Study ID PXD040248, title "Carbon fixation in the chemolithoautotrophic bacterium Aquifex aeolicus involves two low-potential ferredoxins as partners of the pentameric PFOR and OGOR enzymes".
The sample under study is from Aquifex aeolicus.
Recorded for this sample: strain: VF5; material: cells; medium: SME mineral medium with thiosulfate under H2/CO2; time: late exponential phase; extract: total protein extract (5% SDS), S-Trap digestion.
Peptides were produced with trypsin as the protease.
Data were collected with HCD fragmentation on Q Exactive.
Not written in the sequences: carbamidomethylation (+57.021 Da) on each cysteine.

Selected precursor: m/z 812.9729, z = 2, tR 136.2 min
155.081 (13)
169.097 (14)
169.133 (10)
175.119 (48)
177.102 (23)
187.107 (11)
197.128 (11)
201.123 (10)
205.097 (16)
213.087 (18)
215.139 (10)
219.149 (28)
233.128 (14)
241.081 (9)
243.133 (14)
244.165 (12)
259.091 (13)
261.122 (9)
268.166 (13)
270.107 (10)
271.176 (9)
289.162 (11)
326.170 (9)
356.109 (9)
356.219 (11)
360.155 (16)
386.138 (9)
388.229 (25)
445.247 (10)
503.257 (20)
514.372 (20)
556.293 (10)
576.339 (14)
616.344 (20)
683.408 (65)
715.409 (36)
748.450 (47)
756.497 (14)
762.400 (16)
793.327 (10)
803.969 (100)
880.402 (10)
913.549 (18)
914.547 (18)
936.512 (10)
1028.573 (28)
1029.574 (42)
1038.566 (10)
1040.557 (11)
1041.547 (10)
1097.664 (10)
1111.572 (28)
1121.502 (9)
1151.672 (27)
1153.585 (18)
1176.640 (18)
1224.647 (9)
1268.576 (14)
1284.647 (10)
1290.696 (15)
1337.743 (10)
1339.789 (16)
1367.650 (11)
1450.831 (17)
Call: EREINQVIEILLR
Confidence: high, 99%
Alternative assignments: none found
Monoisotopic mass: 1623.9308 Da; Explained intensity: 30%; Bond coverage: 8 of 12; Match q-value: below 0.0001; Protein match: Chaperone protein ClpB (clpB, O67588); Taxon: Aquifex aeolicus; Neutral mass: 1623.931 Da
Ion assignments:
175.119  y1
271.176  y2-NH3
356.219  int IEI
514.372  y4
556.293  b9++
748.450  y12++
756.497  y6
803.969  prec-H2O++
1097.664  y9
1111.572  b9
1224.647  b10
1337.743  b11
1339.789  y11
1450.831  b12
Probably mixed in: GFENFDVVVIDVGGR (2+, m/z 811.91): b2 205.097, y3 289.162, y4 388.229, y5 503.257, y6 616.344, y7 715.409, y9 913.549, y10 1028.573